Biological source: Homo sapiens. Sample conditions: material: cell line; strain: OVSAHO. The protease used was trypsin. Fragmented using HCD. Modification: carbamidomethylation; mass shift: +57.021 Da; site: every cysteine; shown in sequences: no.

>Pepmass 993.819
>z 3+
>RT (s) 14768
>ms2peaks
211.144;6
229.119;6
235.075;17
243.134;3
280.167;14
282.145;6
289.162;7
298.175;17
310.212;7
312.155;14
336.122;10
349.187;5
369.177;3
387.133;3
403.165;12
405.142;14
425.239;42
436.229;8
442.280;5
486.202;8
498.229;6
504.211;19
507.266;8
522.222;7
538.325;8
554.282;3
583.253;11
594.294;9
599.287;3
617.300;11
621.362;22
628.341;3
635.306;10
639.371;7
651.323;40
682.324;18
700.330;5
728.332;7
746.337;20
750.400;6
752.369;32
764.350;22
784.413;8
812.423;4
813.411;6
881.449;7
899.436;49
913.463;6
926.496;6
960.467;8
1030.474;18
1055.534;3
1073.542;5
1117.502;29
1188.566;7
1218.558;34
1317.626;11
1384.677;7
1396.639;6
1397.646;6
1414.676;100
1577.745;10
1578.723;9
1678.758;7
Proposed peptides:
- SM[+15.9949]TSVLEPVLDLTYPVTSMFTGSAFNR, 99%
Modified residues: oxidation on M2
Molecular formula: C132H207N31O43S2
Calculated mass: 2978.4405 Da
Matched intensity: 74%
Cleavages seen: 21 of 26
Order not fixed by the main ion series: S1-M2, S4-V5, P8-V9, L12-T13, N26-R27
Peaks accounted for:
229.119  internal LD
235.075  b2
243.134  internal LE
280.167  internal PVT-H2O
289.162  y2
298.175  internal PVT
310.212  internal PVL
336.122  b3
405.142  b4-H2O
425.239  internal PVLD
436.229  y3
504.211  b5-H2O
507.266  y4
522.222  b5
538.325  internal PVLDL
594.294  y5
617.300  b6-H2O
635.306  b6
639.371  internal PVLDLT
651.323  y6
746.337  b7-H2O
752.369  y7
764.350  b7
899.436  y8
960.467  b9
1030.474  y9
1055.534  b10-H2O
1073.542  b10
1117.502  y10
1188.566  b11
1218.558  y11
1317.626  y12
1397.646  y13-NH3
1414.676  y13
1577.745  y14